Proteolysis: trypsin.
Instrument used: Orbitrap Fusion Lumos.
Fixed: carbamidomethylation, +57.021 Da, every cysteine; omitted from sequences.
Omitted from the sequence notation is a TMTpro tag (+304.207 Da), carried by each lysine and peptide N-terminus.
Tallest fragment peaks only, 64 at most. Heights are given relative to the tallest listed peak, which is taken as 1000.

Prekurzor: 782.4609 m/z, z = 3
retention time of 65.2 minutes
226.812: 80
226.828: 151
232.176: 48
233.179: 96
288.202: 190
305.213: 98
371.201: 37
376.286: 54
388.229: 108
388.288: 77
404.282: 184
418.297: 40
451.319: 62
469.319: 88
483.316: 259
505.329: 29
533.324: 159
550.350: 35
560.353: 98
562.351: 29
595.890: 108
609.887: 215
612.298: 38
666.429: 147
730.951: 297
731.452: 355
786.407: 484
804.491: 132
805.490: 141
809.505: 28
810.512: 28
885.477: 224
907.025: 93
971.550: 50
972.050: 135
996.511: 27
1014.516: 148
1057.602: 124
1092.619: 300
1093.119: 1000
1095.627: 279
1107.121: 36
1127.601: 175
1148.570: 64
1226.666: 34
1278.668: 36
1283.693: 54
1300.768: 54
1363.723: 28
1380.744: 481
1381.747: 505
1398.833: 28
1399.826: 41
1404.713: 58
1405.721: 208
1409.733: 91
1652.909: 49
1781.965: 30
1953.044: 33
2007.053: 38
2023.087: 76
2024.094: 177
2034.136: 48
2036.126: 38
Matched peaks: 388.23 is y3 +NVR; 786.41 is y7; 885.48 is y8 +V; 1014.52 is y9 +E; 1127.60 is y10 +L; 1226.67 is y11 +V; 1283.69 is y12 +G; 1380.74 is y13 +P; 907.03 is y14++ +K; 971.55 is y15++ +E; 404.28 is b1 +V; 533.32 is b2 +E; 483.32 is b3++ +K; 560.35 is b5++ +PG; 609.89 is b6++ +V; 666.43 is b7++ +L; 730.95 is b8++ +E; 371.20 is y3-NH3; 996.51 is y9-H2O; 1363.72 is y13-NH3; 376.29 is a1; 505.33 is a2; 612.30 is internal PTAENV; 305.21 is tag ion; 731.45 is b8++ isotope; 1381.75 is y13 isotope
Peptide: VEKPGVLEVPTAENVR 0.99
Modified residues: only the fixed ones
Molecular formula: C92[13C]14H179N23[15N]4O31
Intensity explained: 51%
Backbone bonds with an ion: 10 of 15
Order taken from the database: P10-E13, N14-R16